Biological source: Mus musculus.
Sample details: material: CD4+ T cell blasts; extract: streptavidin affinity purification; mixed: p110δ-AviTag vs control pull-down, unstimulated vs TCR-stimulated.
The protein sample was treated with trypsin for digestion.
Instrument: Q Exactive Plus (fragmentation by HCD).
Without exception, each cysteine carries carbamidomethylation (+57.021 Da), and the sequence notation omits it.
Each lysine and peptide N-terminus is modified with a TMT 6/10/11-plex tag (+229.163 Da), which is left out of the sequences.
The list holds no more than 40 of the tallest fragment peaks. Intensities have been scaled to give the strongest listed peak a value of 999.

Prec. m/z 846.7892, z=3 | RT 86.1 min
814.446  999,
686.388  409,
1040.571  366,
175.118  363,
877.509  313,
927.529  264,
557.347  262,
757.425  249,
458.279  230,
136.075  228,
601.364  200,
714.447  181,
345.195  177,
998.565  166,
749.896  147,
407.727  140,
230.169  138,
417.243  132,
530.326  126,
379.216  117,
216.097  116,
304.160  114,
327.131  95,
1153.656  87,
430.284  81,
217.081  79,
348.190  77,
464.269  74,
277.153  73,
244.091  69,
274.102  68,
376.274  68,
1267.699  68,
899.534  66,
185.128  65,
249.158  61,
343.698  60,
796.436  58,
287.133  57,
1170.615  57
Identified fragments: 175.118 y1, 304.160 y2, 417.243 y3, 530.326 y4, 601.364 y5, 714.447 y6, 877.509 y7, 1040.571 y8, 1153.656 y9, 1267.699 y10, 345.195 b1, 458.279 b2, 557.347 b3, 686.388 b4, 757.425 b5, 814.446 b6, 927.529 b7, 998.565 b8, 1170.615 b10, 287.133 y2-NH3, 796.436 b6-H2O, 430.284 a2, 899.534 a7, 185.128 internal LA, 216.097 internal TN, 217.081 internal DT, 244.091 internal AGD, 249.158 internal LY-CO, 274.102 internal GDT, 277.153 internal LY, 327.131 internal YY, 348.190 internal YLA, 136.075 immonium Y, 230.169 intact tag
Sequence: DIVEAGLAGDTNLYYLALIER
Certainty: confident
PTMs: only the fixed ones | Elemental formula: C112[13C]4H185N26[15N]O36 | Monoisotopic mass: 2537.3580 Da | Matched intensity: 91% | Bonds covered: 19 of 20 | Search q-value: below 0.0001 | Source protein: THO complex subunit 5 homolog (Thoc5, Q8BKT7) | Measured neutral mass: 2537.346 Da | Stretches of unproven order: G9-D10